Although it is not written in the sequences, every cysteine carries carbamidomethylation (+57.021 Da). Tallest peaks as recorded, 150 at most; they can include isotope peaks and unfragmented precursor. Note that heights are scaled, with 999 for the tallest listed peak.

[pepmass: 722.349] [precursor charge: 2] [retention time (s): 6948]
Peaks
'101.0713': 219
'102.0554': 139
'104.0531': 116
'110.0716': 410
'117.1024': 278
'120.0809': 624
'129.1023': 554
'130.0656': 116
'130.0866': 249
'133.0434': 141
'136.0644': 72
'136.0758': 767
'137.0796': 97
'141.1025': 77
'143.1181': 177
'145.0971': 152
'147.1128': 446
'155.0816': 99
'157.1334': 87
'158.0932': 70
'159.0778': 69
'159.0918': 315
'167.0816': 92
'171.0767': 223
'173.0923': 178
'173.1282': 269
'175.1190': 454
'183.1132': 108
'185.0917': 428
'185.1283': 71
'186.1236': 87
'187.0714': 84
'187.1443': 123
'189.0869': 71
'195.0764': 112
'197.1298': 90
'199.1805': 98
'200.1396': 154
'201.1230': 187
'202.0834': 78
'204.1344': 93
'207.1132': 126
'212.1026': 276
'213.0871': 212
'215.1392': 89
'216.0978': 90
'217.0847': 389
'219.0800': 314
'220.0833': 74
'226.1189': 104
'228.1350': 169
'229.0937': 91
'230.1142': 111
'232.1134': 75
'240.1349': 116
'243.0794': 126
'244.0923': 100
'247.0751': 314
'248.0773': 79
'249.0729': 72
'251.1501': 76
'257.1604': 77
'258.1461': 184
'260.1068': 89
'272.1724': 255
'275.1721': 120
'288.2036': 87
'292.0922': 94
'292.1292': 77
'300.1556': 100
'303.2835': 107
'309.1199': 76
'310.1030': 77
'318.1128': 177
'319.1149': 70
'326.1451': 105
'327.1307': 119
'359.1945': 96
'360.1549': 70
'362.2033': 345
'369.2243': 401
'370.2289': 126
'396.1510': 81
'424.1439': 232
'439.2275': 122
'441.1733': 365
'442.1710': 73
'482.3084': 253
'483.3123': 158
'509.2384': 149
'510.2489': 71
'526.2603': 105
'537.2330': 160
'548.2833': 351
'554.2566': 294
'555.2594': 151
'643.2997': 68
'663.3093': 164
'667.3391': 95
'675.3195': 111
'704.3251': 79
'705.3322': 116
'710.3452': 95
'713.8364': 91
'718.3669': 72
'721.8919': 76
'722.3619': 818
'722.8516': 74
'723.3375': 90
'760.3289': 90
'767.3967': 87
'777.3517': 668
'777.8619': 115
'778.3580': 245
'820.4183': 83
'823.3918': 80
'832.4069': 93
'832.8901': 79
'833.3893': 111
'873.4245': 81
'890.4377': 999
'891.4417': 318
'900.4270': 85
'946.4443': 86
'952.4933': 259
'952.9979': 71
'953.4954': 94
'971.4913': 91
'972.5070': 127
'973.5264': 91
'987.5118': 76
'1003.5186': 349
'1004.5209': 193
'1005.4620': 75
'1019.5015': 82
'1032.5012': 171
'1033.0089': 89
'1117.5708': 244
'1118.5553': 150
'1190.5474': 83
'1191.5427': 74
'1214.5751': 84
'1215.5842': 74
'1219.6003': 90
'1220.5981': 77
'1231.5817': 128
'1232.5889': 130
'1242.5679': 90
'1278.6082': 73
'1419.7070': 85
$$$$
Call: DPNNLLNDWSQK (99%)
Modifications: none | Formula: C62H94N18O22 | Calculated mass: 1442.6790 Da | Intensity explained: 36% | Backbone bonds with an ion: 10 of 11 | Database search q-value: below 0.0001 | Source protein: 26S proteasome non-ATPase regulatory subunit 12 (PSMD12, O00232) | Residues: 420-431
What each peak is:
- 890.4377: y7
- 777.3517: y6
- 129.1023: y1-18
- 147.1128: y1
- 185.0917: a2
- 441.1733: b4
- 548.2833: y4
- 1003.5186: y8
- 362.2033: y3
- 891.4417: y7 iso1
- 159.0918: imm(W)
- 554.2566: b5
- 130.0866: y1-17
- 778.3580: y6 iso1
- 1117.5708: y9
- 424.1439: b4-17
- 101.0713: imm(Q)
- 213.0871: b2
- 1004.5209: y8 iso1
- 258.1461: y2-17
- 663.3093: y5
- 537.2330: b5-17
- 555.2594: b5 iso1
- 439.2275: int(PNNL)
- 275.1721: y2
- 327.1307: b3
- 195.0764: b2-18
- 326.1451: int(PNN)
- 526.2603: a5
- 667.3391: b6
- 713.8364: parent-17(2+)
- 760.3289: y6-17
- 1214.5751: y10-17
- 257.1604: y2-18
- 310.1030: b3-17
- 309.1199: b3-18
- 1215.5842: y10-17 iso1

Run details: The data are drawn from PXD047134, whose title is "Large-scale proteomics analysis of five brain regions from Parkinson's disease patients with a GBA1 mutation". The sample derives from Homo sapiens. Proteolytic enzyme: trypsin. Instrument: Q Exactive HF (fragmentation by HCD).